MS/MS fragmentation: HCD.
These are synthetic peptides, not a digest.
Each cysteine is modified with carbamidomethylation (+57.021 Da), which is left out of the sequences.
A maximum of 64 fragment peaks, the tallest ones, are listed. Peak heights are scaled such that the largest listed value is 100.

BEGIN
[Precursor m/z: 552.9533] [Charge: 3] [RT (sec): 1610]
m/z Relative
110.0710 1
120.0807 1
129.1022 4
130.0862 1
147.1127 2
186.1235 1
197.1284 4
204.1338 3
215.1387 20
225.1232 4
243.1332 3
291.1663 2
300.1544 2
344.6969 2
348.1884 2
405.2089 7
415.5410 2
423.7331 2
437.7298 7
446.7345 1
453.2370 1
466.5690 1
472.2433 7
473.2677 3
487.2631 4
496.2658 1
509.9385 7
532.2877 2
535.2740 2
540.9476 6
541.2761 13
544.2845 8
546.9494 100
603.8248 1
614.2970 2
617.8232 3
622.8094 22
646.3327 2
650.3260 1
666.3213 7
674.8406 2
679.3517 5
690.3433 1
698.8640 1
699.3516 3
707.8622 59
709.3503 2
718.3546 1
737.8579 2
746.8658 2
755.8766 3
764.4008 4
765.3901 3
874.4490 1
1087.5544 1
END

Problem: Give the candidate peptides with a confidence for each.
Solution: ELGLHRGEVNFGGSGK
Match confidence: 0.99

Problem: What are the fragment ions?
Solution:
ion	m/z
imm H	110.0710
imm F	120.0807
y1-18	129.1022
y1-17	130.0862
y1	147.1127
y2-18	186.1235
y2	204.1338
a2	215.1387
b2-18	225.1232
b2	243.1332
y3	291.1663
b3	300.1544
b6-18^2	344.6969
y4	348.1884
y5	405.2089
b8-18^2	437.7298
b8^2	446.7345
y13^3	453.2370
y14^3	472.2433
b9-18^2	487.2631
b9^2	496.2658
y15^3	509.9385
b5-18	532.2877
b10-18^2	544.2845
p-18^3	546.9494
y12-17^2	614.2970
b11-18^2	617.8232
y12^2	622.8094
b12-18^2	646.3327
y7	666.3213
b13-18^2	674.8406
y13^2	679.3517
y14-18^2	698.8640
y14-17^2	699.3516
y14^2	707.8622
b14-18^2	718.3546
b15-18^2	746.8658
b15^2	755.8766
y15^2	764.4008
y8	765.3901
b8-18	874.4490
b10-18	1087.5544